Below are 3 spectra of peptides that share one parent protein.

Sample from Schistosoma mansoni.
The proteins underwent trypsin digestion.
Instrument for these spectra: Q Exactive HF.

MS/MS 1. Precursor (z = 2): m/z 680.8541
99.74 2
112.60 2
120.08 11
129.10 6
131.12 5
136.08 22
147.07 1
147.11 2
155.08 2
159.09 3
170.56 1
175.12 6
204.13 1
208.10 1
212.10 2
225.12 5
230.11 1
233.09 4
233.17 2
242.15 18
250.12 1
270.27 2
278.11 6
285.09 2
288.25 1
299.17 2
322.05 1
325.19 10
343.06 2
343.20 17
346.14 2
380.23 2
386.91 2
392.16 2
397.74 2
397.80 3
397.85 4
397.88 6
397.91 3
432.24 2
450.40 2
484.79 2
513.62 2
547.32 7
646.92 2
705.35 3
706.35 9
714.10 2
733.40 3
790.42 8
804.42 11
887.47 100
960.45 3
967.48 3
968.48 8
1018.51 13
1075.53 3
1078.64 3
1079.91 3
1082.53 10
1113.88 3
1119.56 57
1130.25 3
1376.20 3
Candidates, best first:
- IQTMPGWASTLR	confident
Annotation:
99.74 2 ?
112.60 2 ?
120.08 11 ?
129.10 6 ?
131.12 5 ?
136.08 22 ?
147.07 1 ?
147.11 2 ?
155.08 2 internal PG
159.09 3 imm(W)
170.56 1 ?
175.12 6 y1+
204.13 1 ?
208.10 1 ?
212.10 2 internal QT-H2O
225.12 5 b2-NH3+
230.11 1 internal QT
233.09 4 ?
233.17 2 ?
242.15 18 b2+
250.12 1 ?
270.27 2 ?
278.11 6 ?
285.09 2 ?
288.25 1 ?
299.17 2 ?
322.05 1 ?
325.19 10 b3-H2O+
343.06 2 ?
343.20 17 b3+
346.14 2 ?
380.23 2 ?
386.91 2 ?
392.16 2 ?
397.74 2 ?
397.80 3 ?
397.85 4 ?
397.88 6 ?
397.91 3 ?
432.24 2 ?
450.40 2 ?
484.79 2 ?
513.62 2 ?
547.32 7 y5+
646.92 2 ?
705.35 3 ?
706.35 9 ?
714.10 2 ?
733.40 3 y6+
790.42 8 y7+
804.42 11 ?
887.47 100 y8+
960.45 3 ?
967.48 3 ?
968.48 8 ?
1018.51 13 y9+
1075.53 3 ?
1078.64 3 ?
1079.91 3 ?
1082.53 10 ?
1113.88 3 ?
1119.56 57 y10+
1130.25 3 ?
1376.20 3 ?
Another precursor seems to contribute: YNNYVC(+57.02)LAWR, 2+, precursor 679.82. Ions: 278.11 -> b2+, 392.16 -> b3+, 432.24 -> y3+, 705.35 -> y5+, 804.42 -> y6+, 967.48 -> y7+

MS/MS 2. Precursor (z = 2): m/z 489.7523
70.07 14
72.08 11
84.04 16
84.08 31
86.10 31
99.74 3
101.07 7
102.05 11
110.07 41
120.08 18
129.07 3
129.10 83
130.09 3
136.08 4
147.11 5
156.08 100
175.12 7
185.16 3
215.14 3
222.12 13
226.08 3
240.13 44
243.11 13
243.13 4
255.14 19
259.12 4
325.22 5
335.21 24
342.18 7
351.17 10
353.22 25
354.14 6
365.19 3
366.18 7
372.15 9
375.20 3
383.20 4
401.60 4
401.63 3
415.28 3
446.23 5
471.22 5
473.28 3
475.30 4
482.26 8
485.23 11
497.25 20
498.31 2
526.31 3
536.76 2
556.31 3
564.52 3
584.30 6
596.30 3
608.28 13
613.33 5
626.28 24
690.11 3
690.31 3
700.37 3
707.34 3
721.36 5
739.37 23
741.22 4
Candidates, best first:
- (-17.03)-QKLENQVH	confident
Annotation:
70.07 14 ?
72.08 11 imm(V)
84.04 16 a1+
84.08 31 imm(K-NH3)
86.10 31 imm(L/I)
99.74 3 ?
101.07 7 imm(Q)
102.05 11 imm(E)
110.07 41 imm(H)
120.08 18 ?
129.07 3 ?
129.10 83 ?
130.09 3 ?
136.08 4 ?
147.11 5 ?
156.08 100 y1+
175.12 7 ?
185.16 3 ?
215.14 3 internal LE-CO
222.12 13 b2-H2O+
226.08 3 ?
240.13 44 b2+
243.11 13 internal NQ
243.13 4 internal LE
255.14 19 y2+
259.12 4 ?
325.22 5 a3+
335.21 24 b3-H2O+
342.18 7 internal NQV
351.17 10 ?
353.22 25 b3+
354.14 6 internal ENQ-H2O
365.19 3 y3-H2O+
366.18 7 y3-NH3+
372.15 9 internal ENQ
375.20 3 ?
383.20 4 y3+
401.60 4 ?
401.63 3 ?
415.28 3 ?
446.23 5 ?
471.22 5 internal ENQV
473.28 3 ?
475.30 4 ?
482.26 8 b4+
485.23 11 internal LENQ
497.25 20 y4+
498.31 2 ?
526.31 3 ?
536.76 2 ?
556.31 3 ?
564.52 3 ?
584.30 6 ?
596.30 3 b5+
608.28 13 y5-H2O+
613.33 5 ?
626.28 24 y5+
690.11 3 ?
690.31 3 ?
700.37 3 ?
707.34 3 b6-NH3+
721.36 5 y6-H2O+
739.37 23 y6+
741.22 4 ?

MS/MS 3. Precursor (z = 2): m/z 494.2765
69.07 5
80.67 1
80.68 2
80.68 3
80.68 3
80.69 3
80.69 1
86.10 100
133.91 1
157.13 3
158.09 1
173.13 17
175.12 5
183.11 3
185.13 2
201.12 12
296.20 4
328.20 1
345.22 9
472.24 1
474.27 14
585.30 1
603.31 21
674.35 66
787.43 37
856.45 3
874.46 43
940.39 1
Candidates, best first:
- ISIAEEGIR	confident
Annotation:
69.07 5 ?
80.67 1 ?
80.68 2 ?
80.68 3 ?
80.68 3 ?
80.69 3 ?
80.69 1 ?
86.10 100 imm(L/I)
133.91 1 ?
157.13 3 internal IA-CO
158.09 1 y1-NH3+
173.13 17 a2+
175.12 5 y1+
183.11 3 b2-H2O+
185.13 2 internal IA
201.12 12 b2+
296.20 4 b3-H2O+
328.20 1 y3-NH3+
345.22 9 y3+
472.24 1 ?
474.27 14 y4+
585.30 1 y5-H2O+
603.31 21 y5+
674.35 66 y6+
787.43 37 y7+
856.45 3 y8-H2O+
874.46 43 y8+
940.39 1 ?

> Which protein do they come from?
Phosphate carrier protein, mitochondrial (G4V6T6).

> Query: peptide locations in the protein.
ISIAEEGIR (59-67), IQTMPGWASTLR (140-151), QKLENQVH (306-313).

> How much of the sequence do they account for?
Sequence coverage: 29/313 residues, 9%.